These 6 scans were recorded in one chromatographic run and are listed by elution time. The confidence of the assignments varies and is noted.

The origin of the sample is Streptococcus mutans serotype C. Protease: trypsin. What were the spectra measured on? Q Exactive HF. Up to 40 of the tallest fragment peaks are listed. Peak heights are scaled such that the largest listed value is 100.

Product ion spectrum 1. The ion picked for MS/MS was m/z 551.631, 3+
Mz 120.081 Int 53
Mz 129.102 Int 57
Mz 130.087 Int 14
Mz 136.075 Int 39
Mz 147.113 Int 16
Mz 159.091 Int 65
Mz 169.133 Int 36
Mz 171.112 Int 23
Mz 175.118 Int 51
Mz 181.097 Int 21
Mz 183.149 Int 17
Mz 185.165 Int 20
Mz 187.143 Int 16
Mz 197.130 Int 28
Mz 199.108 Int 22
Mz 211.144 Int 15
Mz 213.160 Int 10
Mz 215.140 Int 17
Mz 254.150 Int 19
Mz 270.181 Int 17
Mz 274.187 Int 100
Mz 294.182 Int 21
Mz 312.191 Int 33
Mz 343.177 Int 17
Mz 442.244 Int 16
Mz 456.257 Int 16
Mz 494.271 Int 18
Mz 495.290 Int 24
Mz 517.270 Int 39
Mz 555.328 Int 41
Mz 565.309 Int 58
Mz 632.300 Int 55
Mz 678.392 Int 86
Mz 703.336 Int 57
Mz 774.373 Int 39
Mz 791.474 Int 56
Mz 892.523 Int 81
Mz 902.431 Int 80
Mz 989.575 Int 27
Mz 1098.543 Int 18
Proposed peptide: LGVWVPVGAAADQDVR [99%]
Calculated monoisotopic mass: 1651.8682 Da | Matched intensity: 50% | Precursor neutral mass: 1651.871 Da | Residues whose order the peaks leave open: L1-G2, P6-V7, G8-A9, Q13-D14
Matched peaks:
Mz 120.081 Int 53 = unknown
Mz 129.102 Int 57 = unknown
Mz 130.087 Int 14 = unknown
Mz 136.075 Int 39 = unknown
Mz 147.113 Int 16 = unknown
Mz 159.091 Int 65 = immonium W
Mz 169.133 Int 36 = internal VP-CO
Mz 171.112 Int 23 = b2
Mz 175.118 Int 51 = y1
Mz 181.097 Int 21 = unknown
Mz 183.149 Int 17 = unknown
Mz 185.165 Int 20 = unknown
Mz 187.143 Int 16 = unknown
Mz 197.130 Int 28 = internal VP
Mz 199.108 Int 22 = unknown
Mz 211.144 Int 15 = unknown
Mz 213.160 Int 10 = unknown
Mz 215.140 Int 17 = unknown
Mz 254.150 Int 19 = internal PVG
Mz 270.181 Int 17 = b3
Mz 274.187 Int 100 = y2
Mz 294.182 Int 21 = unknown
Mz 312.191 Int 33 = unknown
Mz 343.177 Int 17 = internal GVW
Mz 442.244 Int 16 = internal GVWV
Mz 456.257 Int 16 = b4
Mz 494.271 Int 18 = unknown
Mz 495.290 Int 24 = unknown
Mz 517.270 Int 39 = y4
Mz 555.328 Int 41 = b5
Mz 565.309 Int 58 = unknown
Mz 632.300 Int 55 = y5
Mz 678.392 Int 86 = unknown
Mz 703.336 Int 57 = y6
Mz 774.373 Int 39 = y7
Mz 791.474 Int 56 = unknown
Mz 892.523 Int 81 = unknown
Mz 902.431 Int 80 = y9
Mz 989.575 Int 27 = unknown
Mz 1098.543 Int 18 = y11

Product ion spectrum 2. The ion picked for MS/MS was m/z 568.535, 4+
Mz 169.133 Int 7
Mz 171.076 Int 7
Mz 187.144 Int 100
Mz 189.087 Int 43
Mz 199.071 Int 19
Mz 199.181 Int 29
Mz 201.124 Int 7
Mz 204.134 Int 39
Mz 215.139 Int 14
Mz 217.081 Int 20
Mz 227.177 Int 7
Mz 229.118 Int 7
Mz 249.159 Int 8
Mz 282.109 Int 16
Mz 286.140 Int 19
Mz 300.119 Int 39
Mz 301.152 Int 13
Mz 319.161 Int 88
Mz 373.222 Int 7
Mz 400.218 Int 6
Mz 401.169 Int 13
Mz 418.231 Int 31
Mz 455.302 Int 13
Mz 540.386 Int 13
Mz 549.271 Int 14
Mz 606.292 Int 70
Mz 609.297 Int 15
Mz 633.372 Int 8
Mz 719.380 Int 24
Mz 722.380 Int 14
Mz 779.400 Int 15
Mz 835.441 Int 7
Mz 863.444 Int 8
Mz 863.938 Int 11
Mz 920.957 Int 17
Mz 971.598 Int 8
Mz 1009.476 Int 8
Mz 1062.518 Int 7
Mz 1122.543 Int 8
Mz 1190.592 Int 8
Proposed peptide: DTTIDGLDIHKDDILGMVN(+0.98)GK [99%]
Calculated monoisotopic mass: 2270.1100 Da | Matched intensity: 81% | Precursor neutral mass: 2270.111 Da | Residues whose order the peaks leave open: D1-T2, T3-I4, G6-H10, D12-I14, G20-K21
Matched peaks:
Mz 169.133 Int 7 = unknown
Mz 171.076 Int 7 = unknown
Mz 187.144 Int 100 = internal TI-CO
Mz 189.087 Int 43 = a2
Mz 199.071 Int 19 = b2-H2O
Mz 199.181 Int 29 = internal IL-CO
Mz 201.124 Int 7 = internal ID-CO
Mz 204.134 Int 39 = y2
Mz 215.139 Int 14 = internal TI
Mz 217.081 Int 20 = b2
Mz 227.177 Int 7 = internal IL
Mz 229.118 Int 7 = internal ID
Mz 249.159 Int 8 = unknown
Mz 282.109 Int 16 = unknown
Mz 286.140 Int 19 = internal IDG
Mz 300.119 Int 39 = b3-H2O
Mz 301.152 Int 13 = y3-H2O
Mz 319.161 Int 88 = y3
Mz 373.222 Int 7 = unknown
Mz 400.218 Int 6 = y4-H2O
Mz 401.169 Int 13 = internal DGLD
Mz 418.231 Int 31 = y4
Mz 455.302 Int 13 = unknown
Mz 540.386 Int 13 = unknown
Mz 549.271 Int 14 = y5
Mz 606.292 Int 70 = y6
Mz 609.297 Int 15 = unknown
Mz 633.372 Int 8 = unknown
Mz 719.380 Int 24 = y7
Mz 722.380 Int 14 = unknown
Mz 779.400 Int 15 = unknown
Mz 835.441 Int 7 = unknown
Mz 863.444 Int 8 = y16(2+)
Mz 863.938 Int 11 = y16(2+) M+1
Mz 920.957 Int 17 = y17(2+)
Mz 971.598 Int 8 = unknown
Mz 1009.476 Int 8 = unknown
Mz 1062.518 Int 7 = y10
Mz 1122.543 Int 8 = unknown
Mz 1190.592 Int 8 = y11

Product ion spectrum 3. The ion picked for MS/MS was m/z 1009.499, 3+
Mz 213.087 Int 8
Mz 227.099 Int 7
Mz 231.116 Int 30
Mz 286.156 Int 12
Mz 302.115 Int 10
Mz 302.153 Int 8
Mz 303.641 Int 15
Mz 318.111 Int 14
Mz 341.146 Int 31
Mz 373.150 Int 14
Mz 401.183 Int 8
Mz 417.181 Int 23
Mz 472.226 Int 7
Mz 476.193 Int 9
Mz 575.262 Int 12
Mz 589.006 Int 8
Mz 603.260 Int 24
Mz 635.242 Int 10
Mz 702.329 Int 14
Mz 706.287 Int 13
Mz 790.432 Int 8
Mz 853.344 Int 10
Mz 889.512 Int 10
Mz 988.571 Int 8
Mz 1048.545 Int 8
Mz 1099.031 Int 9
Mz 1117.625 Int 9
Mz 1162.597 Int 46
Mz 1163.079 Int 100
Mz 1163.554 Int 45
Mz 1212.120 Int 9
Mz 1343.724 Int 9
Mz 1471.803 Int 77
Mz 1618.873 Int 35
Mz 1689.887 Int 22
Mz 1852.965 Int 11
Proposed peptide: VMADWVPDQMYAFPEKEVVTATRVDK with an M+1 precursor [99%]
Calculated monoisotopic mass: 3024.4725 Da | Matched intensity: 66% | Precursor neutral mass: 3025.475 Da (M+1 peak) | Residues whose order the peaks leave open: V1-M2, P7-M10, P14-K16, T20-K26
Matched peaks:
Mz 213.087 Int 8 = internal PD
Mz 227.099 Int 7 = unknown
Mz 231.116 Int 30 = b2
Mz 286.156 Int 12 = internal WV
Mz 302.115 Int 10 = internal DW
Mz 302.153 Int 8 = b3
Mz 303.641 Int 15 = unknown
Mz 318.111 Int 14 = internal MAD
Mz 341.146 Int 31 = internal PDQ
Mz 373.150 Int 14 = internal ADW
Mz 401.183 Int 8 = internal DWV
Mz 417.181 Int 23 = b4
Mz 472.226 Int 7 = unknown
Mz 476.193 Int 9 = unknown
Mz 575.262 Int 12 = a5
Mz 589.006 Int 8 = unknown
Mz 603.260 Int 24 = b5
Mz 635.242 Int 10 = unknown
Mz 702.329 Int 14 = b6
Mz 706.287 Int 13 = internal PDQMYA
Mz 790.432 Int 8 = y7
Mz 853.344 Int 10 = unknown
Mz 889.512 Int 10 = y8
Mz 988.571 Int 8 = y9
Mz 1048.545 Int 8 = unknown
Mz 1099.031 Int 9 = unknown
Mz 1117.625 Int 9 = y10
Mz 1162.597 Int 46 = y20(2+)
Mz 1163.079 Int 100 = unknown
Mz 1163.554 Int 45 = unknown
Mz 1212.120 Int 9 = y21(2+)
Mz 1343.724 Int 9 = unknown
Mz 1471.803 Int 77 = y13
Mz 1618.873 Int 35 = y14
Mz 1689.887 Int 22 = y15
Mz 1852.965 Int 11 = y16

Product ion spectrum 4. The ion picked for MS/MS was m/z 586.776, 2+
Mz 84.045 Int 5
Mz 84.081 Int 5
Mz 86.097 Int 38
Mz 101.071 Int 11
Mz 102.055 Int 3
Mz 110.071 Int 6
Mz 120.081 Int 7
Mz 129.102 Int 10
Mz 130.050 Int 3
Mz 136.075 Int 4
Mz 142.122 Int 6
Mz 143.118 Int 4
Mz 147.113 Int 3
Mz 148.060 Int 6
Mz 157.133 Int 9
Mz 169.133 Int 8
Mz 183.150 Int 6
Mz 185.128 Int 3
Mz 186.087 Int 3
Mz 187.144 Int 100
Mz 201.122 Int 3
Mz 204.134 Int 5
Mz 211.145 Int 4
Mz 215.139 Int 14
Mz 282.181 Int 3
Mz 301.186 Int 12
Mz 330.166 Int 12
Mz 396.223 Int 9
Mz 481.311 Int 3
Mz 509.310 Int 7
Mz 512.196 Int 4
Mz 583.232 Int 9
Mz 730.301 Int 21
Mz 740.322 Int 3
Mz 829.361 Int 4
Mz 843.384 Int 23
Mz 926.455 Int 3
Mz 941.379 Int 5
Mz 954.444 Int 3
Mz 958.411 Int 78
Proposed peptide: TIDLFAAAEAE + a sodium ion in place of a proton (+21.982 Da) (site open) [90%]
Precursor neutral mass: 1171.537 Da
Matched peaks:
Mz 84.045 Int 5 = immonium E-H2O
Mz 84.081 Int 5 = unknown
Mz 86.097 Int 38 = immonium L/I
Mz 101.071 Int 11 = unknown
Mz 102.055 Int 3 = immonium E
Mz 110.071 Int 6 = unknown
Mz 120.081 Int 7 = immonium F
Mz 129.102 Int 10 = unknown
Mz 130.050 Int 3 = y1-H2O
Mz 136.075 Int 4 = unknown
Mz 142.122 Int 6 = unknown
Mz 143.118 Int 4 = unknown
Mz 147.113 Int 3 = unknown
Mz 148.060 Int 6 = y1
Mz 157.133 Int 9 = unknown
Mz 169.133 Int 8 = unknown
Mz 183.150 Int 6 = unknown
Mz 185.128 Int 3 = unknown
Mz 186.087 Int 3 = unknown
Mz 187.144 Int 100 = a2
Mz 201.122 Int 3 = unknown
Mz 204.134 Int 5 = unknown
Mz 211.145 Int 4 = unknown
Mz 215.139 Int 14 = b2
Mz 282.181 Int 3 = unknown
Mz 301.186 Int 12 = unknown
Mz 330.166 Int 12 = b3
Mz 396.223 Int 9 = unknown
Mz 481.311 Int 3 = unknown
Mz 509.310 Int 7 = unknown
Mz 512.196 Int 4 = y5
Mz 583.232 Int 9 = y6
Mz 730.301 Int 21 = y7
Mz 740.322 Int 3 = unknown
Mz 829.361 Int 4 = unknown
Mz 843.384 Int 23 = y8
Mz 926.455 Int 3 = a9
Mz 941.379 Int 5 = unknown
Mz 954.444 Int 3 = b9
Mz 958.411 Int 78 = y9

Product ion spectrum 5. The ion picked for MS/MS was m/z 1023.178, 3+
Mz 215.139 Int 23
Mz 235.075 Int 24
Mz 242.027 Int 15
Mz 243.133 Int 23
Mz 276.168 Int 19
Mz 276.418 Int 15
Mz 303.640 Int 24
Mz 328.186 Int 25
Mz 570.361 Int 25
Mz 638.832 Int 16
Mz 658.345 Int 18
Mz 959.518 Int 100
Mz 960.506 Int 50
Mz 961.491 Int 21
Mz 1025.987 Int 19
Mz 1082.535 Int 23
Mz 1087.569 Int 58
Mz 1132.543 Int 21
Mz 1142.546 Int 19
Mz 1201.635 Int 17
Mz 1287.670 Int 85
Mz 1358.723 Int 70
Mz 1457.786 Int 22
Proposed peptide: IESM(+15.99)VDLVIEADDYVASIQPDKTIETR with an M+1 precursor [90%]
Calculated monoisotopic mass: 3065.5115 Da | Matched intensity: 70% | Precursor neutral mass: 3066.512 Da (M+1 peak) | Residues whose order the peaks leave open: I1-E2, S3-V8, A11-Y14, S17-I18, P20-E25, T26-R27
Matched peaks:
Mz 215.139 Int 23 = a2
Mz 235.075 Int 24 = internal SM(+15.99)
Mz 242.027 Int 15 = unknown
Mz 243.133 Int 23 = b2
Mz 276.168 Int 19 = y2
Mz 276.418 Int 15 = unknown
Mz 303.640 Int 24 = unknown
Mz 328.186 Int 25 = internal VDL
Mz 570.361 Int 25 = unknown
Mz 638.832 Int 16 = unknown
Mz 658.345 Int 18 = unknown
Mz 959.518 Int 100 = y8
Mz 960.506 Int 50 = unknown
Mz 961.491 Int 21 = y17(2+)
Mz 1025.987 Int 19 = y18(2+)
Mz 1082.535 Int 23 = y19(2+)
Mz 1087.569 Int 58 = y9
Mz 1132.543 Int 21 = unknown
Mz 1142.546 Int 19 = unknown
Mz 1201.635 Int 17 = unknown
Mz 1287.670 Int 85 = y11
Mz 1358.723 Int 70 = y12
Mz 1457.786 Int 22 = y13

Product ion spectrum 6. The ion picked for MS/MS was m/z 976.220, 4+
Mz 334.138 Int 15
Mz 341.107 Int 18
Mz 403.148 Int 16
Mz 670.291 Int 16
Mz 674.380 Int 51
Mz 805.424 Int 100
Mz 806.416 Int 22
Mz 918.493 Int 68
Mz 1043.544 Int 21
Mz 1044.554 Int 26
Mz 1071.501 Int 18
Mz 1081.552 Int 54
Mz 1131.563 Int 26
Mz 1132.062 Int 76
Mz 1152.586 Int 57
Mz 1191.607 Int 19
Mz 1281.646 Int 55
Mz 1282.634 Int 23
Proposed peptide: EVGN(+0.98)GQEGGLMIENYNDIKIDDTIEAYIMEEIKR with an M+1 precursor [35%]; else EVGNGQEGGLMIEN(+0.98)YNDIKIDDTIEAYIMEEIKR with an M+1 precursor [5%]; else EVGNGQEGGLMIENYN(+0.98)DIKIDDTIEAYIMEEIKR with an M+1 precursor [5%]; else EVGNGQEGGLMIENYNDIKIDDTIEAYIMEEIKR with an M+2 precursor [5%]
Deamidation and a 13C precursor both add about 1 Da.
Precursor neutral mass: 3900.851 Da (M+1 peak)
Matched peaks for the leading candidate:
Mz 334.138 Int 15 = unknown
Mz 341.107 Int 18 = unknown
Mz 403.148 Int 16 = unknown
Mz 670.291 Int 16 = unknown
Mz 674.380 Int 51 = y5
Mz 805.424 Int 100 = y6
Mz 806.416 Int 22 = unknown
Mz 918.493 Int 68 = y7
Mz 1043.544 Int 21 = unknown
Mz 1044.554 Int 26 = unknown
Mz 1071.501 Int 18 = unknown
Mz 1081.552 Int 54 = y8
Mz 1131.563 Int 26 = unknown
Mz 1132.062 Int 76 = unknown
Mz 1152.586 Int 57 = y9
Mz 1191.607 Int 19 = unknown
Mz 1281.646 Int 55 = y10
Mz 1282.634 Int 23 = unknown